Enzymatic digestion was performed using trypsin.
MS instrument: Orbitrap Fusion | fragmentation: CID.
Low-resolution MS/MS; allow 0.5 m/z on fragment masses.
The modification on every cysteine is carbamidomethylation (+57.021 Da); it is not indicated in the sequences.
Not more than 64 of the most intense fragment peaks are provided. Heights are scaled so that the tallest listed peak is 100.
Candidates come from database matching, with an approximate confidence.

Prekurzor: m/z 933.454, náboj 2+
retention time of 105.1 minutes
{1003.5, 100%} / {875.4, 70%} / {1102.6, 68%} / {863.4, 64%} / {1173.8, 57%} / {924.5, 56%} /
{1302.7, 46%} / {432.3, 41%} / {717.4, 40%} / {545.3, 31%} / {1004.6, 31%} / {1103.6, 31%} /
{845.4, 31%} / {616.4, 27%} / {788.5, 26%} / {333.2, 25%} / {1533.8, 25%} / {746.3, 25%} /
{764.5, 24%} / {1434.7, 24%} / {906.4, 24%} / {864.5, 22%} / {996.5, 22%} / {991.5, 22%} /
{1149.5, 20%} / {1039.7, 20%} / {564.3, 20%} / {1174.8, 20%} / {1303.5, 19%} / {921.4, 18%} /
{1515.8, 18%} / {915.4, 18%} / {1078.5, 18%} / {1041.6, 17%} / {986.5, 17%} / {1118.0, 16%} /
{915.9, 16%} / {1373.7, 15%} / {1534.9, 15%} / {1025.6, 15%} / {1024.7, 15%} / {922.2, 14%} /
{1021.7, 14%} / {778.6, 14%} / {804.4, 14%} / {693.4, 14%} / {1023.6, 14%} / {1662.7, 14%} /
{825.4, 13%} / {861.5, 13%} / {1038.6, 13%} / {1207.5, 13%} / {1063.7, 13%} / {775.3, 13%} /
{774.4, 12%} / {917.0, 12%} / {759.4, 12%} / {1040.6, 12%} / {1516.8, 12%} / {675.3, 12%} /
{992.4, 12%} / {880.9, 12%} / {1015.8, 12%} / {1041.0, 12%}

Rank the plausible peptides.
FEDTAEAVQSATALVEGK (confident)

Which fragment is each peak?
y3 = 333.2 | y4 = 432.3 | y5 = 545.3 | b5 = 564.3 | y6 = 616.4 | b6-H2O = 675.3 | b6 = 693.4 | y7 = 717.4 | b7-H2O = 746.3 | y8 = 788.5 | b8-H2O = 845.4 | b8 = 863.4 | b8 isotope = 864.5 | y9 = 875.4 | p-H2O++ = 924.5 | y10-NH3 = 986.5 | b9 = 991.5 | b9 isotope = 992.4 | y10 = 1003.5 | y10 isotope = 1004.6 | b10 = 1078.5 | y11 = 1102.6 | y11 isotope = 1103.6 | b11 = 1149.5 | y12 = 1173.8 | y12 isotope = 1174.8 | y13 = 1302.7 | y13 isotope = 1303.5 | y14 = 1373.7 | b14 = 1434.7 | b15-H2O = 1515.8 | b15 = 1533.8 | b15 isotope = 1534.9 | b16 = 1662.7

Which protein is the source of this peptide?
Nop domain-containing protein (AB1Y20_007732, A0AB34IZR4), residues 50 to 67.

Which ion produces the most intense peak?
It is y10 at m/z 1003.5: the last 10 residues (QSATALVEGK), charge 1+.

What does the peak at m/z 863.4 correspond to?
The ion observed at m/z 863.4 is b8. It represents the first 8 residues (FEDTAEAV), charge 1+.

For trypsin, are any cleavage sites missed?
Zero.